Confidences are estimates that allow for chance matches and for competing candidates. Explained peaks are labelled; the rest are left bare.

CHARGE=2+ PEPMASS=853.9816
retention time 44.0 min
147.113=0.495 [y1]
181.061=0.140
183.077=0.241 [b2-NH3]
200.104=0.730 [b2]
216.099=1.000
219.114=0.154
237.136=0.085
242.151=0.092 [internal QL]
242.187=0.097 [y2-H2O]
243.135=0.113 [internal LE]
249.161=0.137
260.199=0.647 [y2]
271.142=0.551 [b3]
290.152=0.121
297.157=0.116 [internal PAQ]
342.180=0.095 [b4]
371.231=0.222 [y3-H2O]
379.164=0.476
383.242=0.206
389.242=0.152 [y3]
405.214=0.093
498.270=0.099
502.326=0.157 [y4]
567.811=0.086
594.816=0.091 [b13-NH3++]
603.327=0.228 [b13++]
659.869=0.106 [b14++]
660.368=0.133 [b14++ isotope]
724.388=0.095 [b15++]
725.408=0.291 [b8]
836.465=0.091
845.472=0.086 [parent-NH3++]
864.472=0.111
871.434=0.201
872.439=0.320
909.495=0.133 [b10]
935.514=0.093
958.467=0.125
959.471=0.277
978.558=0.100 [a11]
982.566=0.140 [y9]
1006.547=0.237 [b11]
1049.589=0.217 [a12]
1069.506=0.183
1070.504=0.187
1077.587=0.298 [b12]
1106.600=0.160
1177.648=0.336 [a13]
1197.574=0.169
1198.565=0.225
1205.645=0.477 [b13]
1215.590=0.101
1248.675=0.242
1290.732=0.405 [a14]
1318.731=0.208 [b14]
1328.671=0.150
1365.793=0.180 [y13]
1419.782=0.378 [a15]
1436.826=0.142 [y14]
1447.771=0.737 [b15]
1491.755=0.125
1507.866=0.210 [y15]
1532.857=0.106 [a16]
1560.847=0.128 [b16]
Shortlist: {"AQAAGGLRPSPAQLELK": "99%"}
Mods: none
Precursor mass error: +0.7 ppm
Matched intensity: 63%
Backbone bonds with an ion: 11 of 16
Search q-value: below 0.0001
Protein: Pyridoxal kinase (PDXK, A0A6J2C6R2)
Location: 276-292
Species: Zalophus californianus
Precursor neutral mass: 1705.949 Da

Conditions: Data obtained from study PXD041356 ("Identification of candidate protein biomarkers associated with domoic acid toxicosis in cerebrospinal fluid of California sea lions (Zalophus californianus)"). The sample derives from Zalophus californianus. Digestion of the proteins employed trypsin. The measurements were made on Orbitrap Fusion Lumos.